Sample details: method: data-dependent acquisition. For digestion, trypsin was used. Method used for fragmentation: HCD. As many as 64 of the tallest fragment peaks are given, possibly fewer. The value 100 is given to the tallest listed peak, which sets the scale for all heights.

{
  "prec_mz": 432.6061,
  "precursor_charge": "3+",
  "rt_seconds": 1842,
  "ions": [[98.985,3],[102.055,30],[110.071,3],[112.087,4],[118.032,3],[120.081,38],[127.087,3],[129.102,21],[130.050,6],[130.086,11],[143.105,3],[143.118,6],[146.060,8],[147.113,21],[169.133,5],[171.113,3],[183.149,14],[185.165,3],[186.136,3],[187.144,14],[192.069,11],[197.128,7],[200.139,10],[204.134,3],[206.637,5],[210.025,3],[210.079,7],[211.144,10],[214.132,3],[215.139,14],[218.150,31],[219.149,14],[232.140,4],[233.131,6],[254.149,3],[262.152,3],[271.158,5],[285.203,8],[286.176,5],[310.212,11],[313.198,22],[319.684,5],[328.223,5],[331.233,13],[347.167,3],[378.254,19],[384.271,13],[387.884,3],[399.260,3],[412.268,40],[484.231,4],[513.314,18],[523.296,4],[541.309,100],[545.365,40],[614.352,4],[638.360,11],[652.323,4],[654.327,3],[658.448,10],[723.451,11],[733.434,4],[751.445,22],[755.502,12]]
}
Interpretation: [+57.0215]-RVVEPLITLAK
Estimated confidence: very likely
Molecular formula: C59H106N16O16
Precursor mass error: -0.6 ppm
Matched intensity: 78%
Observed mass: 1294.796 Da
Order taken from the database: I7-T8
Ions assigned: [(147.11, "y1"), (218.15, "y2"), (331.23, "y3"), (545.37, "y5"), (658.45, "y6"), (755.50, "y7"), (378.25, "y7^2"), (214.13, "b1"), (313.20, "b2"), (412.27, "b3"), (206.64, "b3^2"), (541.31, "b4"), (271.16, "b4^2"), (638.36, "b5"), (319.68, "b5^2"), (751.45, "b6"), (129.10, "y1-H2O"), (130.09, "y1-NH3"), (200.14, "y2-H2O"), (523.30, "b4-H2O"), (262.15, "b4-H2O^2"), (733.43, "b6-H2O"), (186.14, "a1"), (285.20, "a2"), (384.27, "a3"), (513.31, "a4"), (723.45, "a6"), (183.15, "internal PL-CO"), (187.14, "internal IT-CO"), (197.13, "internal IT-H2O"), (211.14, "internal PL"), (215.14, "internal IT"), (286.18, "internal TLA"), (310.21, "internal LIT-H2O"), (328.22, "internal LIT"), (399.26, "internal ITLA"), (102.06, "Imm-E"), (112.09, "Imm-R-NH3")]